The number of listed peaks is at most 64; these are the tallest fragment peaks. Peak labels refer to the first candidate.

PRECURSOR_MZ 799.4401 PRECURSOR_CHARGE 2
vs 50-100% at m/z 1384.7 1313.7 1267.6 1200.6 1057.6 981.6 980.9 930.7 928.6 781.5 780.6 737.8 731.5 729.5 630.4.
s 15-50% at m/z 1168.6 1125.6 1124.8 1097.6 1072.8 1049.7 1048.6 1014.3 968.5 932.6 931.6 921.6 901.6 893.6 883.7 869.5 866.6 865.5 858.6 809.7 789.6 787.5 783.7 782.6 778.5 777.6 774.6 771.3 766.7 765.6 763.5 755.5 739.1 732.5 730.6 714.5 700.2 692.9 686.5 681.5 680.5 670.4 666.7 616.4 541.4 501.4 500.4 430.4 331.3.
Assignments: 331.3 y3+ | 430.4 y4+ | 501.4 y5+ | 630.4 y6+ | 1200.6 y11+ | 1313.7 y12+ | 1384.7 y13+ | 692.9 y13++ | 968.5 b9+ | 1097.6 b10+ | 1168.6 b11+ | 1267.6 b12+
Proposed sequence: NVALEEQAIEAVLAK, probability 99%
Modified residues: none
Theoretical neutral mass: 1596.8723 Da
Precursor mass error: -4.2 ppm
Intensity explained: 22%
Backbone bonds with an ion: 7 of 14
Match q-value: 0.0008

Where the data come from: Digestion: trypsin. Recorded on LTQ Orbitrap Velos. Fragment tolerance: 0.5 m/z.